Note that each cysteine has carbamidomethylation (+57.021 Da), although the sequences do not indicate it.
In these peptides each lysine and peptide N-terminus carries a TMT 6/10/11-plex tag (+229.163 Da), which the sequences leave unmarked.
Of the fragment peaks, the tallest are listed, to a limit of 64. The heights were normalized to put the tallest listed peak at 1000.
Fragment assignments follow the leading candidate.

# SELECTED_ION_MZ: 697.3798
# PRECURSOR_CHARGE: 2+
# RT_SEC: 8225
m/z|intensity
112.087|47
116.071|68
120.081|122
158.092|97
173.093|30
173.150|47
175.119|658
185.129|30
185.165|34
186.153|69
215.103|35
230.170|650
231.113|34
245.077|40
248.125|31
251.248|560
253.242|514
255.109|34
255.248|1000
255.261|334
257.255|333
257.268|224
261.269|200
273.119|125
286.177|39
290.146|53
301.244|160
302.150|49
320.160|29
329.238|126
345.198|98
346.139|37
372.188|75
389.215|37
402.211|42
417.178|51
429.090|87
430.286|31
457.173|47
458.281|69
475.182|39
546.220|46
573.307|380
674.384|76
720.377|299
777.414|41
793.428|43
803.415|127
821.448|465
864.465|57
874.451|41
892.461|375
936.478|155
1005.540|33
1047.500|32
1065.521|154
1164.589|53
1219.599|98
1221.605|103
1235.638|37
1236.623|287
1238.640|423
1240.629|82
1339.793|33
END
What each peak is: 175.119 y(1), 290.146 y(2), 389.215 y(3), 674.384 y(6), 821.448 y(7), 936.478 y(8), 1065.521 y(9), 329.238 b(1), 458.281 b(2), 573.307 b(3), 720.377 b(4), 892.461 b(6), 1005.540 b(7), 158.092 y(1)-NH3, 273.119 y(2)-NH3, 372.188 y(3)-NH3, 803.415 b(5)-H2O, 874.451 b(6)-H2O, 301.244 a(1), 430.286 a(2), 864.465 a(6), 286.177 internal TAL, 302.150 internal FTA-H2O, 320.160 internal FTA, 112.087 Imm-R-NH3, 120.081 Imm-F, 230.170 whole tag
Suggested sequence: VEDFTALVDR
Conf.: 0.99
PTMs: only the fixed ones; Theoretical neutral mass: 1392.7452 Da; Bonds covered: 8 of 9; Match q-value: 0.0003; Residues the ladder does not order: T5-A6

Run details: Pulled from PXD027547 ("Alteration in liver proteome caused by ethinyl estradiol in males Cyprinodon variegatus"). The sample analysed here came from Cyprinodon variegatus. Conditions of this sample: run type: fraction series; material: liver; sex: male; TMT mix: 5 ethinyl estradiol 100 ng/L pools and 5 solvent control (DMSO) pools; time: 7 days exposure. Proteins were digested with trypsin. The data come from LTQ Orbitrap Elite.